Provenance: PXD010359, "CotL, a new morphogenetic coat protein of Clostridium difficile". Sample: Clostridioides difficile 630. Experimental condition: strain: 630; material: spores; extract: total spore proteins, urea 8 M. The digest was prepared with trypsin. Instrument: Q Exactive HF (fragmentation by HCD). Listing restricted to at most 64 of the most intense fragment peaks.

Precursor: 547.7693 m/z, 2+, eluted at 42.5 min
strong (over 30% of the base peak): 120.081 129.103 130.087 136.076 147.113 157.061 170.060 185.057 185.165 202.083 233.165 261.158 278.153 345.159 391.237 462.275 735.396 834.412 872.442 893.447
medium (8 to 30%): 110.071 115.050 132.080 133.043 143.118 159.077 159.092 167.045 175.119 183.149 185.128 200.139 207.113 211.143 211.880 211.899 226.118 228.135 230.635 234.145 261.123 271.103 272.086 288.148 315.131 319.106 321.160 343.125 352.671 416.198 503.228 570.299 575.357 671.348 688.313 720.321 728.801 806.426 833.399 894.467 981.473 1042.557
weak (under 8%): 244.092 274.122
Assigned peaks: 147.113 is y1 +K, 278.153 is y2 +M, 391.237 is y3 +I, 462.275 is y4 +A, 575.357 is y5 +I, 735.396 is y6 +C[Carbamidomethyl], 806.426 is y7 +A, 893.447 is y8 +S, 202.083 is b2 +SN, 129.103 is y1-H2O, 130.087 is y1-NH3, 185.057 is b2-NH3, 271.103 is b3-H2O, 272.086 is b3-NH3, 343.125 is b4-NH3, 261.123 is a3, 319.106 is internal SAC[Carbamidomethyl], 345.159 is internal AC[Carbamidomethyl]I, 416.198 is internal AC[Carbamidomethyl]IA, 133.043 is imm(C(cam))
Proposed peptide: SNSAC[Carbamidomethyl]IAIMK
Confidence: 99%
Modified residues: carbamidomethylation on C5; Bonds covered: 8 of 9; From protein: Replication-associated recombination protein a rara (CD630_12760, Q18BE0); Protein's organism: Clostridioides difficile; Observed mass: 1093.524 Da; Residues whose order the peaks leave open: S1-N2